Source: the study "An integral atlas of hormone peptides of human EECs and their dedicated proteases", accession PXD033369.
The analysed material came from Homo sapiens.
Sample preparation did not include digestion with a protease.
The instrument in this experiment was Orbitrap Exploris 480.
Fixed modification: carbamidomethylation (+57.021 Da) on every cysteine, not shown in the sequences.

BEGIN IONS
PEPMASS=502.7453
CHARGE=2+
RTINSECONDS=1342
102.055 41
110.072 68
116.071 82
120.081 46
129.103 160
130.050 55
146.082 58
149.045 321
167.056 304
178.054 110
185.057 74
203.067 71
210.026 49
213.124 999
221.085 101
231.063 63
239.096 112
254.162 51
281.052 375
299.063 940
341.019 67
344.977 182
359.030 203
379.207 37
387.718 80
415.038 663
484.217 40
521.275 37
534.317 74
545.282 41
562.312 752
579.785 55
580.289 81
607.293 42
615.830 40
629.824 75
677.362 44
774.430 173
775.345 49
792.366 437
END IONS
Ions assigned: 116.071 is y1 +P | 213.124 is y2 +P | 521.275 is y5 +PPN | 774.430 is y7 +PR | 387.718 is y7^2+ | 231.063 is b2 +DD | 484.217 is b4 +PR | 792.366 is b7 +PPN | 379.207 is y7-NH3^2+ | 775.345 is b7-NH3 | 203.067 is a2 | 562.312 is int PRPPN
Proposed sequence: DDPRPPNPP 0.99
Formula: C43H65N13O15 | Monoisotopic mass: 1003.4723 Da | Cleavages seen: 4 of 8 | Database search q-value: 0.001 | Protein: CD99 antigen (CD99, P14209) | Position in protein: 65-73 | Neutral mass: 1003.476 Da | Order taken from the database: P3-R4, P5-N7